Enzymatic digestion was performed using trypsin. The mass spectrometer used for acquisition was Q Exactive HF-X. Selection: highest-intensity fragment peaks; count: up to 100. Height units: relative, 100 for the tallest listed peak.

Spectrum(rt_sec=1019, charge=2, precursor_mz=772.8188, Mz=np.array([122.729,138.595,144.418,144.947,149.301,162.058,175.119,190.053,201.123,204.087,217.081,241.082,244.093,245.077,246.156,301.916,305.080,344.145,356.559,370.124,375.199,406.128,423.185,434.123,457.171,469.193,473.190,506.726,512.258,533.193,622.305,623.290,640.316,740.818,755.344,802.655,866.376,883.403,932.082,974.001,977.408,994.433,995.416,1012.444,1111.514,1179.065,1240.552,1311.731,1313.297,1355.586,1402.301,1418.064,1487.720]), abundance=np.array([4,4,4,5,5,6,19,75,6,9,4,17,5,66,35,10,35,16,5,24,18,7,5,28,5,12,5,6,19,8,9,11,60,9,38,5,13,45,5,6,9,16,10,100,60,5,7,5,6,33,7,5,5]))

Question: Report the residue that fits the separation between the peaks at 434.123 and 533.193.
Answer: A residue mass of 99.068, that of valine (V), matches the observed gap of 99.070.

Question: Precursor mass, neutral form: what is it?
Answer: Applying (m/z − 1.00728) × 2 yields 1543.623 Da.

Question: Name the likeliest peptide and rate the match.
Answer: {"[Acetyl]-M[Oxidation]DEVEQDQHEAR": "99%"}

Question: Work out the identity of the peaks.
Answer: 175.119 y1, 246.156 y2, 375.199 y3, 512.258 y4, 640.316 y5, 755.344 y6, 883.403 y7, 1012.444 y8, 506.726 y8(2+), 1111.514 y9, 1240.552 y10, 1355.586 y11, 190.053 b1, 305.080 b2, 434.123 b3, 533.193 b4, 622.305 y5-H2O, 623.290 y5-NH3, 866.376 y7-NH3, 994.433 y8-H2O, 995.416 y8-NH3, 241.082 b2-CH4SO, 370.124 b3-CH4SO, 469.193 b4-CH4SO, 162.058 a1, 406.128 a3, 740.818 precursor-CH4SO(2+), 217.081 internal-DE-CO, 244.093 internal-QD, 245.077 internal-DE, 344.145 internal-DEV, 473.190 internal-DEVE

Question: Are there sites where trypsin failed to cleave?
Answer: No missed sites.

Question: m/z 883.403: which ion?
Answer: The signal at m/z 883.403 corresponds to y7, namely the last 7 residues (QDQHEAR), charge 1+.

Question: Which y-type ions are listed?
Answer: y1, y2, y3, y4, y5, y6, y7, y8, y9, y10 and y11.